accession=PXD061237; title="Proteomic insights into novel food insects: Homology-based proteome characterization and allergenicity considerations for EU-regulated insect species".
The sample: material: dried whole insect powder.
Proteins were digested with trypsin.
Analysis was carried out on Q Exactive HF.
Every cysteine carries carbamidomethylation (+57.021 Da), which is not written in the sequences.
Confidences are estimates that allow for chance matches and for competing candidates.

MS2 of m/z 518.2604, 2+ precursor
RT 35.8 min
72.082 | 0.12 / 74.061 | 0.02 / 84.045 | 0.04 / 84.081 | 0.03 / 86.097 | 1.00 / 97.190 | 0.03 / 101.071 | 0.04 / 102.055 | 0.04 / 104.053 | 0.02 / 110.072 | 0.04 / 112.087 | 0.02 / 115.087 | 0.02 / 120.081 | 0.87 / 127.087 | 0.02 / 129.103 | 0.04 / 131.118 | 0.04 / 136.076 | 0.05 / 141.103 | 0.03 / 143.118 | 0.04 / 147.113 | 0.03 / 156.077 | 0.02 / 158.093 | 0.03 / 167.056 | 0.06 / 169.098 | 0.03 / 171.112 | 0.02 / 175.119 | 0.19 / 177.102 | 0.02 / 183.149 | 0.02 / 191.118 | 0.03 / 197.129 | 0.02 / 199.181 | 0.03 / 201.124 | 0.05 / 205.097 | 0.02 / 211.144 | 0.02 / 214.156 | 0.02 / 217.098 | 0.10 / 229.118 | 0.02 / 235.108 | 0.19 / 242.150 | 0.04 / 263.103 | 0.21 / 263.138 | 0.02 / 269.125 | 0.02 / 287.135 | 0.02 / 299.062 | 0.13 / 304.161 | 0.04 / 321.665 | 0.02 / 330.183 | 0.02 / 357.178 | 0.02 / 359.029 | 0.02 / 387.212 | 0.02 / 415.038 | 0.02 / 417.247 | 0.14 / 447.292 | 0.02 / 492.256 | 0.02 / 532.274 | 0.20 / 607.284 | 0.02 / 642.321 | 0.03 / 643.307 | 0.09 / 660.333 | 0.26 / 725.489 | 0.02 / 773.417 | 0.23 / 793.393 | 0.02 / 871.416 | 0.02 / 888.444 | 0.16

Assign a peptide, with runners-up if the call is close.
FDIQDLER
Chance of being right: 99%

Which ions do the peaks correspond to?
84.045 Imm-E-H2O, 86.097 Imm-L/I, 101.071 Imm-Q, 102.055 Imm-E, 112.087 Imm-R-NH3, 120.081 Imm-F, 158.093 y1-NH3, 175.119 y1, 201.124 internal DI-CO, 214.156 internal IQ-CO, 229.118 internal DI, 235.108 a2, 242.150 internal IQ, 263.103 b2, 287.135 y2-NH3, 304.161 y2, 321.665 y5-H2O²⁺, 357.178 internal DIQ, 387.212 y6²⁺, 417.247 y3, 532.274 y4, 642.321 y5-H2O, 643.307 y5-NH3, 660.333 y5, 773.417 y6, 871.416 y7-NH3, 888.444 y7

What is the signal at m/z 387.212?
m/z 387.212 is due to y6²⁺, that is, the last 6 residues (IQDLER), charge 2+.